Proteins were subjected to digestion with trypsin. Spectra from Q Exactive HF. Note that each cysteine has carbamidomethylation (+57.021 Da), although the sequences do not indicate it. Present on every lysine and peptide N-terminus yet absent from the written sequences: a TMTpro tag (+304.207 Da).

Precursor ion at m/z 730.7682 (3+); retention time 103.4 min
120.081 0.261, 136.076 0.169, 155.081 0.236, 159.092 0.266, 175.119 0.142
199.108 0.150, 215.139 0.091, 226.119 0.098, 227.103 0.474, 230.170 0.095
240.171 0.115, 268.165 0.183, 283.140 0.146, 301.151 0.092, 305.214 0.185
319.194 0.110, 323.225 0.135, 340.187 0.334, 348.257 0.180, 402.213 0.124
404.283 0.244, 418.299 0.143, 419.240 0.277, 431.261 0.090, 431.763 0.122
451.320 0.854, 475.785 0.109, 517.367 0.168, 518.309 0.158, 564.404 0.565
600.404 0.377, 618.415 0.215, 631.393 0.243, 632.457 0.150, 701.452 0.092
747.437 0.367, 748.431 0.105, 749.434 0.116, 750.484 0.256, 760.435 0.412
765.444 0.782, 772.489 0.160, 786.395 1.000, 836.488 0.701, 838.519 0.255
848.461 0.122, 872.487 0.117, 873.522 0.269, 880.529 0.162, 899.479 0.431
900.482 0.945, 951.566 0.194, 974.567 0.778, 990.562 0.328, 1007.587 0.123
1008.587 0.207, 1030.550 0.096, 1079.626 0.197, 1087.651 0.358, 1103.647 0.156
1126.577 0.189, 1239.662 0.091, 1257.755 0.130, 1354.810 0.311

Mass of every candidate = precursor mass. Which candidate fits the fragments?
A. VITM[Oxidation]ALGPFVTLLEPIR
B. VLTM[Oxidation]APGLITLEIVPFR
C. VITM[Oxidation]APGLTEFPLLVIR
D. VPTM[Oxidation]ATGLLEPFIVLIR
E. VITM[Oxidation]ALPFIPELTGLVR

Choose B, VLTM[Oxidation]APGLITLEIVPFR.

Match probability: 99%
Fragment assignments: immonium F 120.081, PG internal 155.081, y1 175.119, LT internal 215.139, APG internal 226.119, PGL internal 268.165, whole tag 305.214, y3-17 402.213, b1 404.283, y3 419.240, b2 517.367, y4 518.309, b3-18 600.404, b3 618.415, y5 631.393, b4-64 701.452, b4-18 747.437, y6 760.435, b4 765.444, b5-64 772.489, b5 836.488, y7 873.522, y8 974.567, b7 990.562, y9 1087.651, b8 1103.647, y11 1257.755, y12 1354.810